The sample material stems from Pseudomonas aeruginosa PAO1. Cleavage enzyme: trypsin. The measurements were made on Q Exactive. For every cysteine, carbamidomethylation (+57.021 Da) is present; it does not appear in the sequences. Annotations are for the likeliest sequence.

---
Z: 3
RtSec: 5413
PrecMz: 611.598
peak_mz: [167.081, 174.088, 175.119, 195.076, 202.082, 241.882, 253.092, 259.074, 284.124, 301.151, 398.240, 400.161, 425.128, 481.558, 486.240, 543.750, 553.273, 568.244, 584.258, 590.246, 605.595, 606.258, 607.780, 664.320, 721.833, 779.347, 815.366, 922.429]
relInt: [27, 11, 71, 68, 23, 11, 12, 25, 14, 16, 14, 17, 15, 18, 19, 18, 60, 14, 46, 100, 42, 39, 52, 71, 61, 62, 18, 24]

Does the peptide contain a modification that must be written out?
Yes: oxidation on M2.

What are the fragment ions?
175.119 y1+, 553.273 y4+, 815.366 y6+, 486.240 y7++, 543.750 y8++, 607.780 y9++, 664.320 y10++, 721.833 y11++, 481.558 y11+++, 779.347 y12++, 259.074 b2-NH3+, 605.595 precursor-H2O+++

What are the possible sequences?
QM(+15.99)DDLQDRFDSYQR (high)